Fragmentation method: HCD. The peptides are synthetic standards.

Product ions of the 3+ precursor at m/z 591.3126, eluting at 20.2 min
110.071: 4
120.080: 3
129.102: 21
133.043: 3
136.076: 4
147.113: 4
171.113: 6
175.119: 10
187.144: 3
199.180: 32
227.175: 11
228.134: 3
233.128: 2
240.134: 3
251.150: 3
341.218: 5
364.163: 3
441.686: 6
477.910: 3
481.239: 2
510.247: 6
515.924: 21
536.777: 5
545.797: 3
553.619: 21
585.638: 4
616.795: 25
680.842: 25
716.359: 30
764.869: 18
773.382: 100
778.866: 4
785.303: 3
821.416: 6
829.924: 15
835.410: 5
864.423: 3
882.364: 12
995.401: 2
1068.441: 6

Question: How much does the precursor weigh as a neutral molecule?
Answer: 1770.916 Da, obtained as 3 × (m/z − 1.00728).

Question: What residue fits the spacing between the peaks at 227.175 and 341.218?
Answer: The gap is 114.043, which matches asparagine (N), residue mass 114.043.

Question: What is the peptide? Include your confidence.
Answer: LLNAKC[Carbamidomethyl]AYRPPPSER
Chance of being right: 0.99

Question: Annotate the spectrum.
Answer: y1 at 175.119, y9++ at 536.777, y10++ at 616.795, y11++ at 680.842, y12++ at 716.359, y12+++ at 477.910, y13++ at 773.382, y13+++ at 515.924, y14++ at 829.924, y14+++ at 553.619, b2 at 227.175, b3 at 341.218, b9++ at 545.797, y13-NH3++ at 764.869, a2 at 199.180, prec-NH3+++ at 585.638, LN internal at 228.134, imm C(cam) at 133.043, imm Y at 136.076